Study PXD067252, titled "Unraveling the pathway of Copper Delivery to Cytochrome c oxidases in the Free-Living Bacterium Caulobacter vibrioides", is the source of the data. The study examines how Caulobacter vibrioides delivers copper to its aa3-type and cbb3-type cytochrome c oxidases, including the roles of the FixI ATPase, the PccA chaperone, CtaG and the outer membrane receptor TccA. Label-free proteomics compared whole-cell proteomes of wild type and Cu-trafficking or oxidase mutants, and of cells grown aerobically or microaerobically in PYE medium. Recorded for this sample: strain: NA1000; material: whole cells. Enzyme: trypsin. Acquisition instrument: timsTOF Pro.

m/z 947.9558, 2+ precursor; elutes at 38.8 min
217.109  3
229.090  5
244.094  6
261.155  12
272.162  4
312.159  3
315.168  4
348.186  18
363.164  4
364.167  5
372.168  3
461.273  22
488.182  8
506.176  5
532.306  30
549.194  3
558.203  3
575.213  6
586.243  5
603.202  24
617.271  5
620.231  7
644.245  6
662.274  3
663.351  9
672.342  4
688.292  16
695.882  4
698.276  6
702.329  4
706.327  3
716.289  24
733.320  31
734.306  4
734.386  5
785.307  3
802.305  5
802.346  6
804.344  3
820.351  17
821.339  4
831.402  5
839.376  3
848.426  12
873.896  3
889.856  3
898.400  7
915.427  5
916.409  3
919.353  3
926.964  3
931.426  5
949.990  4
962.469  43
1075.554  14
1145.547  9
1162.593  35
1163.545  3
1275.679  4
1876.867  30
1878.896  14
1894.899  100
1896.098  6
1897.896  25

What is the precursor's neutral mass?
1893.897 Da, where the mass equals 2 times (m/z − 1.00728).

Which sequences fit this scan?
AGDFDNLSINNAMALSNK - 0.99

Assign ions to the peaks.
b3 (244.094) | y2 (261.155) | ALS internal (272.162) | NLS internal (315.168) | y3 (348.186) | y4 (461.273) | b5-H2O (488.182) | y5 (532.306) | b6-NH3 (603.202) | b6 (620.231) | y6 (663.351) | b7-NH3 (716.289) | b7 (733.320) | y7 (734.386) | b8-H2O (802.346) | b8 (820.351) | y8-NH3 (831.402) | y8 (848.426) | b9-H2O (915.427) | b9-NH3 (916.409) | y9 (962.469) | y10 (1075.554) | y11-NH3 (1145.547) | y11 (1162.593) | y12 (1275.679) | precursor (1894.899)